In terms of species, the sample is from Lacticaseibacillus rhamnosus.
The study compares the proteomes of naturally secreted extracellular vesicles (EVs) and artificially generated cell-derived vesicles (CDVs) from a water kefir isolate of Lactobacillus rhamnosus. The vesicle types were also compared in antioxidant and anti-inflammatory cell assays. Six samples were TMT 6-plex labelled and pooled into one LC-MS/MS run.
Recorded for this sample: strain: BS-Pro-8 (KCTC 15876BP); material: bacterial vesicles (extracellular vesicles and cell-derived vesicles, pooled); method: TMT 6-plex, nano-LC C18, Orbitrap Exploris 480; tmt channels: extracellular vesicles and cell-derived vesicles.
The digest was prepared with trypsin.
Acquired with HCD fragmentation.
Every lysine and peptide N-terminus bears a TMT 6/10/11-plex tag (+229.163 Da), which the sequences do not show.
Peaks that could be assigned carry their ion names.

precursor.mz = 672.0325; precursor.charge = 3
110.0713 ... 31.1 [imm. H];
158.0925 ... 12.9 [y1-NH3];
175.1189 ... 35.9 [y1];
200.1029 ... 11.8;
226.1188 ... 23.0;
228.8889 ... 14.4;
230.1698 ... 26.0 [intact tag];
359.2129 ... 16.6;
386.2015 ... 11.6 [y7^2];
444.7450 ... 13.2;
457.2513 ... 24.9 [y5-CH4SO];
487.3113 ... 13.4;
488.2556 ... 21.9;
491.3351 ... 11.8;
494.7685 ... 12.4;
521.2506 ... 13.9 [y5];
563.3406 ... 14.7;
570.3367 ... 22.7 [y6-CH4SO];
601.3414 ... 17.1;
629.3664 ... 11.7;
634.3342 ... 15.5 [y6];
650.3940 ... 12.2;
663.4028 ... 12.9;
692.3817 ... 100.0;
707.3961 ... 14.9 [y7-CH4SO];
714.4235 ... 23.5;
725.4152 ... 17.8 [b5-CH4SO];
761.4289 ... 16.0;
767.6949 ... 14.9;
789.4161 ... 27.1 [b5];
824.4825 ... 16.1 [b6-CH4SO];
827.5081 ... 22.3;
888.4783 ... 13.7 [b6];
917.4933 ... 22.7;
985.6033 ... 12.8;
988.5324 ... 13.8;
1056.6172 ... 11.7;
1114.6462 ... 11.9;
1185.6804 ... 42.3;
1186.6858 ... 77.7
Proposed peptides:
1. M[Oxidation]NIGQVLELHLGM[Oxidation]AAR (confidence 90%)
Mods: oxidation on M1 and oxidation on M13 | Elemental formula: C83[13C]4H149N24[15N]O25S2 | Mass error: +2.7 ppm | Taxon: Lacticaseibacillus rhamnosus